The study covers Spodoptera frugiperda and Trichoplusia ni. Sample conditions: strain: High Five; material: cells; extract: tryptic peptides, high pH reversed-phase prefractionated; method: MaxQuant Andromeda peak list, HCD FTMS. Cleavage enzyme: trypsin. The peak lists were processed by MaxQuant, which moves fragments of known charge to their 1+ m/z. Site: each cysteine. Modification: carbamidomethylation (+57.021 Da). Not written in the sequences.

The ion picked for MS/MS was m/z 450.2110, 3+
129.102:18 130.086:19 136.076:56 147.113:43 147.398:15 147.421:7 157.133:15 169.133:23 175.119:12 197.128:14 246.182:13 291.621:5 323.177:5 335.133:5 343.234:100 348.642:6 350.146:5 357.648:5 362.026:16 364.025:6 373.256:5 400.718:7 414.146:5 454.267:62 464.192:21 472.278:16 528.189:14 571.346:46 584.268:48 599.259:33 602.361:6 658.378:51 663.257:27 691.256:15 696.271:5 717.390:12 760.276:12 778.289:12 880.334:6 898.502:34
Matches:
1. M(ox)EHNYSVEPVK (confident, 99%)
PTMs: oxidation on M1 | Monoisotopic mass: 1347.6129 Da | Precursor mass error: -1.3 ppm | Share of listed intensity explained: 69% | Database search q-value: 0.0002 | Neutral mass: 1347.611 Da | Residues whose order the peaks leave open: M1-H3
Interpreted peaks:
129.102 18 y1-H2O+
130.086 19 y1-NH3+
136.076 56 imm(Y)
147.113 43 y1+
147.398 15 ?
147.421 7 ?
157.133 15 ?
169.133 23 internal PV-CO
175.119 12 ?
197.128 14 internal PV
246.182 13 y2+
291.621 5 ?
323.177 5 ?
335.133 5 ?
343.234 100 y3+
348.642 6 ?
350.146 5 b3-CH4SO+
357.648 5 ?
362.026 16 ?
364.025 6 ?
373.256 5 ?
400.718 7 ?
414.146 5 b3+
454.267 62 y4-H2O+
464.192 21 b4-CH4SO+
472.278 16 y4+
528.189 14 b4+
571.346 46 y5+
584.268 48 ?
599.259 33 ?
602.361 6 ?
658.378 51 y6+
663.257 27 a5+
691.256 15 b5+
696.271 5 ?
717.390 12 ?
760.276 12 b6-H2O+
778.289 12 b6+
880.334 6 ?
898.502 34 ?